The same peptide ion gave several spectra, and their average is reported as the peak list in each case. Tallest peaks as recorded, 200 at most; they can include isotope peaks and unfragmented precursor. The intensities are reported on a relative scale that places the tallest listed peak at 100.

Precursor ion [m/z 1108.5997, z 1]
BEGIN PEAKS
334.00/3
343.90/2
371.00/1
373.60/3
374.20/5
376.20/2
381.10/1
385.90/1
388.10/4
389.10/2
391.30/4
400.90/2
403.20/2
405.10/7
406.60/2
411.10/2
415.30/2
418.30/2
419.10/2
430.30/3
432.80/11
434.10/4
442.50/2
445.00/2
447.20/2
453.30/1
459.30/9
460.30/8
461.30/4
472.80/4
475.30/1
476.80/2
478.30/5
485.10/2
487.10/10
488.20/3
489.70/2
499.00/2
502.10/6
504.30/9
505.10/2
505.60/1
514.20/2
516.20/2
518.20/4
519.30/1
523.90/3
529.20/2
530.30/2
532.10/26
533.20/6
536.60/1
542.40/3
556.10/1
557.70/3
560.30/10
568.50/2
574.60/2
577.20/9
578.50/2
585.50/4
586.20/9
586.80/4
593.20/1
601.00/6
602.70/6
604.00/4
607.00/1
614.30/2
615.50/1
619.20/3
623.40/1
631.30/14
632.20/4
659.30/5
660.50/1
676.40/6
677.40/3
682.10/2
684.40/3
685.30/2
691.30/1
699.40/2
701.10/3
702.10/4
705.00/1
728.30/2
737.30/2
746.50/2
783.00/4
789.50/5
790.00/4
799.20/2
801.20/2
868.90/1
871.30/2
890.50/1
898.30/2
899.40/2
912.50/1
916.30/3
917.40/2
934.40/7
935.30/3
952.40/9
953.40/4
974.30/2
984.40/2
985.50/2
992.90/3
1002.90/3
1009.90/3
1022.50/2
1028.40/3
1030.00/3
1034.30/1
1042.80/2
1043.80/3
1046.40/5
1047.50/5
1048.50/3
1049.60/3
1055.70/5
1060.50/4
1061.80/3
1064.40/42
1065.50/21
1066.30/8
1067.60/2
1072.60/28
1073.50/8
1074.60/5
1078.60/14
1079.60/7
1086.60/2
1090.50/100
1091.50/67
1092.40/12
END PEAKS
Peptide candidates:
- VGYLVVSTDR (almost certain, 99%)
Molecular formula: C49H81N13O16; Intensity explained: 24%; Bonds covered: 3 of 9; From protein: ATP synthase gamma chain (atpG, P0ABA6); Residues: 76-85; Protein's organism: Escherichia coli
Labelled peaks: 504.30 is a5+, 532.10 is b5+, 533.20 is b5+ isotope, 577.20 is y5+, 631.30 is b6+, 632.20 is b6+ isotope, 952.40 is y8+, 953.40 is y8+ isotope, 1090.50 is precursor-H2O+

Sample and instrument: Organism of origin: Escherichia coli. Note that fragmentation was by CID. Fragment masses are of low resolution, good to about 0.5 m/z.